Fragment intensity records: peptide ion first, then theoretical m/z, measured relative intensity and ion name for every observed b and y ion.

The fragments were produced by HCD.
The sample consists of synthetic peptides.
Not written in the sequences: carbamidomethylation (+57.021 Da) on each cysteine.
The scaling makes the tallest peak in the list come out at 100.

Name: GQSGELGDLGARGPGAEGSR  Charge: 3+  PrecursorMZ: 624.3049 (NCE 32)
175.1190	2	y1
186.0873	24	b2
273.1194	5	b3
319.1725	5	y3
448.2150	1	y4
459.1834	1	b5
479.2467	2	y10++
507.7574	8	y11++
564.2994	38	y12++
621.8129	7	y13++
650.3237	50	y14++
673.3264	2	y7
706.8657	40	y15++
730.3478	4	y8
771.3870	12	y16++
799.8977	38	y17++
843.4137	100	y18++
848.8979	1	b19++

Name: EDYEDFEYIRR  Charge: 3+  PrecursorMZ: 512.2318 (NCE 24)
175.1190	3	y1
245.0768	5	b2
304.1874	7	y4++
368.7086	7	y5++
408.1401	2	b3
442.2429	30	y6++
499.7563	100	y7++
564.2776	92	y8++
645.8093	56	y9++
703.3228	12	y10++

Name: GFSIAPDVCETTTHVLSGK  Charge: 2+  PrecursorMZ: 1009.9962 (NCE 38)
147.1128	18	y1
204.1343	21	y2
205.0972	62	b2
291.1663	41	y3
292.1292	100	b3
404.2504	48	y4
503.3188	15	y5
616.8006	6	y11++
640.3777	42	y6
741.4254	20	y7
772.3747	17	y14++
842.4730	13	y8
943.5208	19	y9
1072.5634	15	y10
1232.5940	25	y11
1331.6624	12	y12
1446.6893	6	y13
1543.7421	23	y14
1614.7792	4	y15

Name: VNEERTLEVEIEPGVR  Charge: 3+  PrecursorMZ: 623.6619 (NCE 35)
175.1190	15	y1
214.1186	9	b2
214.6344	11	y4++
274.1874	1	y2
314.6561	1	b5++
331.2088	7	y3
335.6978	1	y6++
343.1612	2	b3
365.1799	2	b6++
400.2191	1	y7++
421.7220	1	b7++
428.2616	100	y4
486.2433	5	b8++
535.7775	1	b9++
557.3042	23	y5
600.2988	1	b10++
628.3049	2	b5
670.3882	28	y6
699.3910	2	y12++
729.3526	4	b6
763.9123	7	y13++
799.4308	20	y7
828.4336	14	y14++
842.4366	5	b7
885.4550	18	y15++
898.4993	8	y8
971.4792	24	b8
1027.5419	3	y9
1070.5476	5	b9
1140.6259	1	y10
1199.5902	10	b10
1241.6736	1	y11
1312.6743	1	b11
1441.7169	1	b12
1595.7911	1	b14

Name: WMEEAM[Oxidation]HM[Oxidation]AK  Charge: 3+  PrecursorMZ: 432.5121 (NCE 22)
147.1128	8	y1
218.1499	3	y2
251.6257	5	y4++
318.1271	3	b2
325.1435	2	y5++
360.6620	5	y6++
365.1853	6	y3
425.1833	7	y7++
489.7046	33	y8++
502.2442	16	y4
555.2249	100	y9++
575.2117	2	b9++
720.3168	4	y6
849.3593	2	y7

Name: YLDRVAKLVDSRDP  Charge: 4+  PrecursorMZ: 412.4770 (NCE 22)
116.0706	2	y1
231.0975	1	y2
274.6450	1	b4++
277.1547	2	b2
295.1324	1	y5++
324.1792	1	b5++
344.6667	1	y6++
353.5501	1	b9+++
387.1987	1	y3
391.8924	1	b10+++
419.2421	4	y11+++
457.5844	58	y12+++
465.2562	1	y8++
474.2307	5	y4
480.2873	1	b8++
495.2791	100	y13+++
500.7747	1	y9++
511.2791	3	b13+++
550.3090	1	y10++
589.2576	8	y5
688.3260	3	y6
718.3882	1	b6
801.4101	1	y7

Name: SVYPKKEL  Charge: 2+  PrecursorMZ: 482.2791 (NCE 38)
132.1019	11	y1
187.1077	64	b2
307.6972	29	y5++
350.1711	3	b3
389.2395	100	y3
517.3344	46	y4
614.3872	98	y5
703.4138	2	b6
777.4505	29	y6
832.4564	1	b7

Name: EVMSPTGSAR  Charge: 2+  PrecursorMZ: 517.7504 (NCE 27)
175.1190	2	y1
229.1183	32	b2
294.6586	41	y6++
333.1881	1	y3
338.1747	12	y7++
360.1588	6	b3
390.2096	7	y4
403.6949	6	y8++
447.1908	5	b4
491.2572	7	y5
588.3100	100	y6
675.3420	42	y7
806.3825	58	y8